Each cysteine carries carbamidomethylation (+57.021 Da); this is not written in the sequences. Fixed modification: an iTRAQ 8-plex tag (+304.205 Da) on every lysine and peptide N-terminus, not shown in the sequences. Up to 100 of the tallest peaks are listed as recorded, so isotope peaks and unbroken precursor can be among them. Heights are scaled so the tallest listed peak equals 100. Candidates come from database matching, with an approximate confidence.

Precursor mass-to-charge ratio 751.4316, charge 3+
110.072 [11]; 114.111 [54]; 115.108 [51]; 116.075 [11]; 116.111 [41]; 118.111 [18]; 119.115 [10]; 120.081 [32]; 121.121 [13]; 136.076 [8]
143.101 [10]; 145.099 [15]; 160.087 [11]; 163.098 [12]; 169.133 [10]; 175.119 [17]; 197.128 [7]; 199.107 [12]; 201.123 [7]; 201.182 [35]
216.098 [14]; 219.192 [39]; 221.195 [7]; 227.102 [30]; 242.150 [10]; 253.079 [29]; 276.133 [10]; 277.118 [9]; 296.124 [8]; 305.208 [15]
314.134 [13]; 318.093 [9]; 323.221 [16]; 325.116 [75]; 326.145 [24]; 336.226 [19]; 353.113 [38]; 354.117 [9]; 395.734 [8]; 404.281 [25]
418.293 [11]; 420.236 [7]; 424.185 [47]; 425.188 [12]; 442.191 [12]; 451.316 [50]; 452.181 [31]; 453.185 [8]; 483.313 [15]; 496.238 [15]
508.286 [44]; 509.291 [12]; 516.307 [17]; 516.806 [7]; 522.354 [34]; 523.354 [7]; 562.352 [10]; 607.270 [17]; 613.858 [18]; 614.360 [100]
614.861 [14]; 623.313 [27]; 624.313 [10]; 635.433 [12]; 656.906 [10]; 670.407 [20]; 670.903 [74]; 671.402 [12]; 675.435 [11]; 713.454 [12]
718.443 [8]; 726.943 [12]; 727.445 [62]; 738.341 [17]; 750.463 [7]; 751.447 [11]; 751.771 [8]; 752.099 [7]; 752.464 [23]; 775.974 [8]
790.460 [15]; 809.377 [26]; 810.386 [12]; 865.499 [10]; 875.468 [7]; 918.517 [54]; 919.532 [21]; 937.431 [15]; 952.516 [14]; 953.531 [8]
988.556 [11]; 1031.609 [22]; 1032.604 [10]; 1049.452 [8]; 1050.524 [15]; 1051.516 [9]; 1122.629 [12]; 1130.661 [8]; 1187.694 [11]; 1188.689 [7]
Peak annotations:
114.111	reporter ion
115.108	reporter ion
116.111	reporter ion
118.111	reporter ion
119.115	reporter ion
121.121	reporter ion
404.281	b1
451.316	y1
522.354	y2
523.354	y2 13C
562.352	b3
635.433	y3
675.435	b4
790.460	b5
865.499	y5
918.517	b6
952.516	y6
1031.609	b7
1032.604	b7 13C
1122.629	y8
1130.661	b8
1187.694	b9
1188.689	b9 13C
Proposed peptide: VGTLDQLVGLSDDLAK
Confidence: 99%
Not ruled out: n/a
Modifications: only the fixed ones
Calculated monoisotopic mass: 2251.2885 Da
Mass error: -6.9 ppm
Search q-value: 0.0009
Observed mass: 2251.273 Da

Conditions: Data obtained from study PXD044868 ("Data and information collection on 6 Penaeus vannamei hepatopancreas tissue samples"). Sample: Penaeus vannamei. Digest: trypsin. The data come from Q Exactive HF.